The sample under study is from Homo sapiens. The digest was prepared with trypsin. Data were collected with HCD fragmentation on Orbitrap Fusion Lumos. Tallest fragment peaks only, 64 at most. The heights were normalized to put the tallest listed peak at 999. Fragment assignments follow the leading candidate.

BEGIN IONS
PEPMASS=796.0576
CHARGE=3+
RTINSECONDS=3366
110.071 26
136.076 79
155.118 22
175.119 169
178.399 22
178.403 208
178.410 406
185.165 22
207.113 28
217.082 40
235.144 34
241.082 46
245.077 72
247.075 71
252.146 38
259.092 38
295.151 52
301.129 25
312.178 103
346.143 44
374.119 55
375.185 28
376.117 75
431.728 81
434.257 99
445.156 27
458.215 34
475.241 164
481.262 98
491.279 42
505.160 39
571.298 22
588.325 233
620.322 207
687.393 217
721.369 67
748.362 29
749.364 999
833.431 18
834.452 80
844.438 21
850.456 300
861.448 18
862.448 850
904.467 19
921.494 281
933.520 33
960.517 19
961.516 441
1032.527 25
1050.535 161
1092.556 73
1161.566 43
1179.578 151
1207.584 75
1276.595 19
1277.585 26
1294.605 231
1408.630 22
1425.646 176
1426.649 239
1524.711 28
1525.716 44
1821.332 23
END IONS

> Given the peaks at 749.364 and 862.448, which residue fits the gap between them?
gap=113.084; residue=leucine or isoleucine (L/I); residue mass=113.084

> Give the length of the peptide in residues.
17 residues in total.

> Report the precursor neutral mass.
Taking the proton mass 1.00728 off the m/z and then multiplying by 3 gives 2385.151 Da.

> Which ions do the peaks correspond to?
[(175.119, "y1 +R"), (312.178, "y2 +H"), (475.241, "y3 +Y"), (588.325, "y4 +L"), (687.393, "y5 +V"), (850.456, "y6 +Y"), (921.494, "y7 +A"), (1050.535, "y8 +E"), (1179.578, "y9 +E"), (1294.605, "y10 +D"), (1425.646, "y11 +M"), (1524.711, "y12 +V"), (434.257, "b1 +[+304.2071]-E"), (491.279, "b2 +G"), (620.322, "b3 +E"), (749.364, "b4 +E"), (862.448, "b5 +L"), (961.516, "b6 +V"), (1092.556, "b7 +M"), (1207.584, "b8 +D"), (295.151, "y2-NH3"), (458.215, "y3-NH3"), (571.298, "y4-NH3"), (833.431, "y6-NH3"), (904.467, "y7-NH3"), (1032.527, "y8-H2O"), (1161.566, "y9-H2O"), (1276.595, "y10-H2O"), (1277.585, "y10-NH3"), (1408.630, "y11-NH3"), (844.438, "b5-H2O"), (721.369, "a4"), (834.452, "a5"), (933.520, "a6"), (217.082, "internal DE-CO"), (241.082, "internal EE-H2O"), (245.077, "internal DE"), (247.075, "internal MD"), (259.092, "internal EE"), (301.129, "internal YH"), (346.143, "internal VMD"), (374.119, "internal DEE"), (376.117, "internal MDE"), (445.156, "internal DEEA"), (505.160, "internal MDEE"), (110.071, "immonium H"), (136.076, "immonium Y"), (1426.649, "y11 isotope"), (1525.716, "y12 isotope")]

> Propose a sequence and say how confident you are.
[+304.2071]-EGEELVMDEEAYVLYHR 0.99

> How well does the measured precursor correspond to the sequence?
The error is +1.1 ppm, given a calculated m/z of 796.0567.